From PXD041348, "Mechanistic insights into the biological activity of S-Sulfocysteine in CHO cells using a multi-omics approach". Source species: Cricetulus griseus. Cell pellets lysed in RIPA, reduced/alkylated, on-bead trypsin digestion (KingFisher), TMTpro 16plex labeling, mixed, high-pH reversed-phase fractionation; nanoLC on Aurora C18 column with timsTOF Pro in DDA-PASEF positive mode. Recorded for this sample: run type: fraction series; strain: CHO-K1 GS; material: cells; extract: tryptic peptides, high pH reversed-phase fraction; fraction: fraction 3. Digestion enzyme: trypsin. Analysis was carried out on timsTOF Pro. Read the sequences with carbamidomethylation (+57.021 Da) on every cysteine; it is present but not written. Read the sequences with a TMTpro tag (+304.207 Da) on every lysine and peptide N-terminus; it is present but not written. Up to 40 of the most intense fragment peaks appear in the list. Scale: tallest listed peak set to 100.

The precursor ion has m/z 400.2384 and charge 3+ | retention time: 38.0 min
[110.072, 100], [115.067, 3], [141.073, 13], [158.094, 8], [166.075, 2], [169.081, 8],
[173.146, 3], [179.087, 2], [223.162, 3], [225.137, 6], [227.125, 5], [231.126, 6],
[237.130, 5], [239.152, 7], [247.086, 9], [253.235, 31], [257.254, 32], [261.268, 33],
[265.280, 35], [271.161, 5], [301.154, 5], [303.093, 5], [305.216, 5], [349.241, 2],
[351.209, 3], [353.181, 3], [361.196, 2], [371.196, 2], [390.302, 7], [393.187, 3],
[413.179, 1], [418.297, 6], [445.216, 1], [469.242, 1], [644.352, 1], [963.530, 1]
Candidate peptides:
1) LHANVNAR - strong
Matched intensity: 36%; Backbone bonds with an ion: 2 of 7; Observed mass: 1197.693 Da; Order not fixed by the main ion series: A3-R8
Fragment annotation:
- imm. H, 110.072
- y2-NH3++, 115.067
- y1-NH3, 158.094
- whole tag, 305.216
- a1, 390.302
- b1, 418.297
- y6, 644.352